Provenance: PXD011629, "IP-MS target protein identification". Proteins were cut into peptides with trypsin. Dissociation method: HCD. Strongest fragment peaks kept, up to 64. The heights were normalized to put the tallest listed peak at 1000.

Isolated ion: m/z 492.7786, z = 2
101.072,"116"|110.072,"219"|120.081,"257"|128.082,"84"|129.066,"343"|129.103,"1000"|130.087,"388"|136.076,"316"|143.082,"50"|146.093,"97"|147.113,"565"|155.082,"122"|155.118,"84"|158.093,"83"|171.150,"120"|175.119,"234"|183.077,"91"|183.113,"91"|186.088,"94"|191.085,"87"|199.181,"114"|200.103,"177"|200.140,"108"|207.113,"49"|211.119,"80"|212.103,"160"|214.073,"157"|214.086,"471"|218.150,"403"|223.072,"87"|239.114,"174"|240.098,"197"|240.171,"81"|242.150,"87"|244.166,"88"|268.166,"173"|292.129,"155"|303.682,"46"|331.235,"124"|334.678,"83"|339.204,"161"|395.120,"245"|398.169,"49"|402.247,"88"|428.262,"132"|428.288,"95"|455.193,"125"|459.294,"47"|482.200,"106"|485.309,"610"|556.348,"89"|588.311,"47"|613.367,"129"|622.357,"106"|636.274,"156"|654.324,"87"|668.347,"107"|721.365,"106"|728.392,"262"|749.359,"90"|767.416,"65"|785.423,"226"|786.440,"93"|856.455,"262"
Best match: KAYYQLAK
Confidence: high
Chemical formula: C47H73N11O12
Calculated monoisotopic mass: 983.5440 Da
Matched intensity: 37%
Observed mass: 983.543 Da
Residues the ladder does not order: none
Matched peaks:
147.11,y1
218.15,y2
331.24,y3
459.29,y4
622.36,y5
785.42,y6
856.46,y7
200.14,b2
654.32,b5
767.42,b6
129.10,y1-H2O
130.09,y1-NH3
183.11,b2-NH3
398.17,internal AYY
455.19,internal YYQ
101.07,imm Q
136.08,imm Y